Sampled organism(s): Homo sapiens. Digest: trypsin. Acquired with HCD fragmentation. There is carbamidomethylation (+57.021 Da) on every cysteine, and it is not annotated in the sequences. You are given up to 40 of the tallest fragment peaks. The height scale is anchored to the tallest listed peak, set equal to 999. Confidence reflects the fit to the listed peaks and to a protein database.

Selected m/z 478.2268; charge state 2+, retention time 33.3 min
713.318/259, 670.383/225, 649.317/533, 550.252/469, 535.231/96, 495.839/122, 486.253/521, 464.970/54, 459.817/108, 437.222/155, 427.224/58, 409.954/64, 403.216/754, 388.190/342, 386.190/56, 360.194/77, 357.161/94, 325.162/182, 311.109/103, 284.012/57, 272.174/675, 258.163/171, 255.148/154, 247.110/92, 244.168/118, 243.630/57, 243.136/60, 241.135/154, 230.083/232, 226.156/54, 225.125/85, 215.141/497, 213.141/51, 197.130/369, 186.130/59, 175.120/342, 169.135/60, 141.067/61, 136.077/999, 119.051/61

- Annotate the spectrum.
  175.12 [y1 +R], 272.17 [y2 +P], 403.22 [y3 +M], 550.25 [y4 +M[+15.9949]], 713.32 [y5 +Y], 357.16 [y5++], 243.14 [b2 +EL], 255.15 [y2-NH3], 386.19 [y3-NH3], 486.25 [y4-CH4SO], 649.32 [y5-CH4SO], 325.16 [y5-CH4SO++], 225.13 [b2-H2O], 388.19 [b3-H2O], 535.23 [b4-H2O], 215.14 [a2], 311.11 [internal YM[+15.9949]], 136.08 [Y immonium]

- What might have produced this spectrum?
  1) ELYM[+15.9949]MPR (0.99)

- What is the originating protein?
  Surfeit locus protein 1 (SURF1, Q15526), residues 131 to 137.